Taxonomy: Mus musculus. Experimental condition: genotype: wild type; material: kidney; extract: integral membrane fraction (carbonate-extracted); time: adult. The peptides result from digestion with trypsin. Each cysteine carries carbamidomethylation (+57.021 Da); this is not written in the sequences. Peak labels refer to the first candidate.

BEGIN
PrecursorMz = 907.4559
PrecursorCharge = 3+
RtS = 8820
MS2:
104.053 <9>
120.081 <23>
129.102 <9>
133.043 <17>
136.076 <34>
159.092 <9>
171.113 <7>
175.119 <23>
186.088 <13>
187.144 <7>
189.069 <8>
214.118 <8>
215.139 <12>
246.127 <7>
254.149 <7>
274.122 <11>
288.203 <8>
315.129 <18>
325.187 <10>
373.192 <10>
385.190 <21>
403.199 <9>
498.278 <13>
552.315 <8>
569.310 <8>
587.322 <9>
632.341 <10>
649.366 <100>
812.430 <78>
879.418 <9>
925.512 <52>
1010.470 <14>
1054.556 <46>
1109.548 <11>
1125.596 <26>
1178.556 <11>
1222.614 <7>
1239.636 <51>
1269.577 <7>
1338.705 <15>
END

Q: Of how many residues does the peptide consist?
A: Residues: 23.

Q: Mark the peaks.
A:
mz,ion
104.053,Imm-M
133.043,Imm-C(cam)
136.076,Imm-Y
171.113,int GI
175.119,y_1
186.088,int NA
187.144,int IT-CO
189.069,b_2
214.118,int VN
215.139,int IT
246.127,int CL-CO
274.122,int CL
288.203,y_2
315.129,int NAE
325.187,y_5²⁺
373.192,int VCL
385.190,b_4-H2O
403.199,b_4
498.278,b_5-H2O
552.315,y_4
569.310,b_6-H2O
587.322,b_6
632.341,y_5-NH3
649.366,y_5
812.430,y_6
925.512,y_7
1010.470,b_9
1054.556,y_8
1125.596,y_9
1222.614,y_10-NH3
1239.636,y_10
1269.577,b_11
1338.705,y_11

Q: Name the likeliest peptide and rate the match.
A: MGITIAYEMVCLVNAELYPTYIR
Certainty: very high, 99%

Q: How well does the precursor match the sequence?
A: By calculation the m/z is 907.4547, which means an error of +1.3 ppm.

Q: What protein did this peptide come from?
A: Solute carrier family 22 member 2 (Slc22a2, O70577), residues 441 to 463.

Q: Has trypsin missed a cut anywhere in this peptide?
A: Count: 0.